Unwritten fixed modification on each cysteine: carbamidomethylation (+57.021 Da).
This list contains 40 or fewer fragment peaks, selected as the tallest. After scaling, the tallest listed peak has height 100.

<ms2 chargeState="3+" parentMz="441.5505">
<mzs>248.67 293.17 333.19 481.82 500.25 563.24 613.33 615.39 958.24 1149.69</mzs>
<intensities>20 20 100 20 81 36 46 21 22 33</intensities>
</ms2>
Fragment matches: 333.19 (y2) | 500.25 (b4) | 563.24 (y4) | 613.33 (b5)
Leading candidate: DLRDLFDDWK, probability 90%
Elemental formula: C60H87N15O19; Theoretical neutral mass: 1321.6303 Da; Explained intensity: 66%; Backbone bonds with an ion: 4 of 9; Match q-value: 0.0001; Organism: Caenorhabditis elegans; Observed mass: 1321.630 Da

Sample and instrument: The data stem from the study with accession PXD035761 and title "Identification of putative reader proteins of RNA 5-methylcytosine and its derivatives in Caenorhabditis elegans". Species sampled: Caenorhabditis elegans. Recorded for this sample: material: whole worm lysate, RNA bait pulldown; time: gravid adult; medium: NGM plates with E. coli HB101. Protein cleavage by trypsin. Instrument | Q Exactive. These are deconvoluted peaks, so an ion of higher charge, the precursor included, can appear at its 1+ m/z.